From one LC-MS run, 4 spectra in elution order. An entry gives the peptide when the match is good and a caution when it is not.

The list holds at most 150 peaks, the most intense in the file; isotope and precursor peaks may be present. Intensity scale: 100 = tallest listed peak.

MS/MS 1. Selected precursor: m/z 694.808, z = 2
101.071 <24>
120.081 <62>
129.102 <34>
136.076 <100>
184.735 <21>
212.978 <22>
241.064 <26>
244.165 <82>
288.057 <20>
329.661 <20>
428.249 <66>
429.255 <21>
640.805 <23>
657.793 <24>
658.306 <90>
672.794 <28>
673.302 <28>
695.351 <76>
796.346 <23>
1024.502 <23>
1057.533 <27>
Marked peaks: no assignments
Candidate: unassigned
Neutral mass: 1387.601 Da

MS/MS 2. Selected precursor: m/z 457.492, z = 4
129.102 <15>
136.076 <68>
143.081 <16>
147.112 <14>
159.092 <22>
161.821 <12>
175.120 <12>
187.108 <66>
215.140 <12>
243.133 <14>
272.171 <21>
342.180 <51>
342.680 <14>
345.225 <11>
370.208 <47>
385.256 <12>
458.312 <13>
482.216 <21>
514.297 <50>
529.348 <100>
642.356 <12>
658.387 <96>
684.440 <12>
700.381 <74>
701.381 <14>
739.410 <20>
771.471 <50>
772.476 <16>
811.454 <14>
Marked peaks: no assignments
Candidate: none found
Neutral mass: 1825.939 Da

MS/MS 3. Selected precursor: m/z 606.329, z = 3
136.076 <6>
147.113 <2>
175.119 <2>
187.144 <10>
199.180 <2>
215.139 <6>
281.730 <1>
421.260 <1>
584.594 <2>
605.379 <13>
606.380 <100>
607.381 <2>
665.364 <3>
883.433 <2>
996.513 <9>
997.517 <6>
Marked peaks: 175.119 y1 +R, 883.433 y7, 996.513 y8 +L, 665.364 b5, 997.517 y8 M+1
Candidate: IFFRTGVLAHLEEER
Estimated probability: 0.80
Lower-ranked matches: something unlisted 0.20
Neutral mass: 1815.965 Da

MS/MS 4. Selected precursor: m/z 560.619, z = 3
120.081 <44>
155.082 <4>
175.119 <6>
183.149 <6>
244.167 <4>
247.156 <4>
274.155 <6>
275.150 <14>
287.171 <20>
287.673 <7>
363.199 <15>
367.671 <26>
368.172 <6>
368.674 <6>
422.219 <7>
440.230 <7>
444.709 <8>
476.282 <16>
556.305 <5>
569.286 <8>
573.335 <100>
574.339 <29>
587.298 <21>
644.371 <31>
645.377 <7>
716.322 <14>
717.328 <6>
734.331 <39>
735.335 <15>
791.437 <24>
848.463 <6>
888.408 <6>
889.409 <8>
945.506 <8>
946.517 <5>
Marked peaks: 175.119 y1 +R, 363.199 y3 +TS, 573.335 y5 +IP, 287.171 y5^2+, 644.371 y6 +A, 556.305 y5-NH3, 287.673 y5^2+ M+1, 574.339 y5 M+1, 645.377 y6 M+1
Candidate: ELSSM[Oxidation]KIC[Carbamidomethyl]AAIPTSR
Estimated probability: 0.40
Lower-ranked matches: ELSSM[Oxidation]KIC[Carbamidomethyl]AAPITSR 0.15; something unlisted 0.45
Two adjacent residues could be the other way round.
Neutral mass: 1678.835 Da

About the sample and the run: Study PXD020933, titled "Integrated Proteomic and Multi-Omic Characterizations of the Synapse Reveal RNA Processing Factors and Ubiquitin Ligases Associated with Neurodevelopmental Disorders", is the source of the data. The study covers Homo sapiens and Mus musculus. Experimental condition: material: fetal cortex; time: third trimester; extract: postsynaptic density fraction. The proteins had been digested by trypsin. The mass spectrometer used was Q Exactive, with HCD as the fragmentation method.